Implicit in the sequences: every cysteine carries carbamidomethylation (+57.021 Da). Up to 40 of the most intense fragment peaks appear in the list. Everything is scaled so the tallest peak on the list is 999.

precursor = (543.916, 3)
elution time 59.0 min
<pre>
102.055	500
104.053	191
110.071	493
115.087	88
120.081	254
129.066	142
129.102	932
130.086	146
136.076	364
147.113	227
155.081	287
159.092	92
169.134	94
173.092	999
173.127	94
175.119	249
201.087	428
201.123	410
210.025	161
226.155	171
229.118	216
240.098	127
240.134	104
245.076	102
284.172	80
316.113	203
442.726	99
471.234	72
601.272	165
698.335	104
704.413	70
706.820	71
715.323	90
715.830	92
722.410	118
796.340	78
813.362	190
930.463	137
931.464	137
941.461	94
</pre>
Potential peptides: {"AEDIMEKDWNNHK": "99%"}
Mods: none; Intensity explained: 69%; Organism: Homo sapiens; Neutral mass: 1628.726 Da; Order not shown by the fragments: A1-E2, M5-E6, W9-N11
Identified fragments:
m/z 173.092: a(2)
m/z 129.102: y(1)-H2O
m/z 102.055: imm. E
m/z 110.071: imm. H
m/z 201.087: b(2)
m/z 201.123: internal DI-CO
m/z 147.113: y(1)
m/z 229.118: internal DI
m/z 316.113: b(3)
m/z 104.053: imm. M
m/z 813.362: y(6)
m/z 601.272: y(9)++
m/z 130.086: y(1)-NH3
m/z 698.335: y(5)
m/z 245.076: internal ED
m/z 941.461: y(7)
m/z 715.830: y(11)++ M+1
m/z 159.092: imm. W
m/z 715.323: y(11)++
m/z 284.172: y(2)
m/z 796.340: y(6)-NH3
m/z 471.234: y(7)++
m/z 706.820: y(11)-NH3++

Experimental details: Biological source: Homo sapiens. Proteolytic enzyme: trypsin. Fragmentation: HCD.